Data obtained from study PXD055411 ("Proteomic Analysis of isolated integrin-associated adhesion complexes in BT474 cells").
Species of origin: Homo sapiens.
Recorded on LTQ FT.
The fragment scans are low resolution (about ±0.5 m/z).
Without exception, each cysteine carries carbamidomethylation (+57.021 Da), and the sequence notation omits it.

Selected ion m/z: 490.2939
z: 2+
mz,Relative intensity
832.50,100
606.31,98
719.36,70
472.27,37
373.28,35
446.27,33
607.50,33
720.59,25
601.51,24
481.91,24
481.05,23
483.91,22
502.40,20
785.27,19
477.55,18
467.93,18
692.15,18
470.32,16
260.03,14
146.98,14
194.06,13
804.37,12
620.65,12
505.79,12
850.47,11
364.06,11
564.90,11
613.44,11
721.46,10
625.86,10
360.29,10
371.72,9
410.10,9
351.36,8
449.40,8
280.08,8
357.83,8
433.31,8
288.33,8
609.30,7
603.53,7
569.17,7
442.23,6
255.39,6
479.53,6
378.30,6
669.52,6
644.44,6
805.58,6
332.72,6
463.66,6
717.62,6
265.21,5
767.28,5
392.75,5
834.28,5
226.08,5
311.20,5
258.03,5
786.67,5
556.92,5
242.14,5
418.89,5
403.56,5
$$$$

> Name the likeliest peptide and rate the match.
1) FK[Oxidation]DTVILK: 85%
2) other: 15%

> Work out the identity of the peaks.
{"146.98": "y1", "242.14": "y2-H2O", "260.03": "y2", "373.28": "y3", "472.27": "y4", "832.50": "y7"}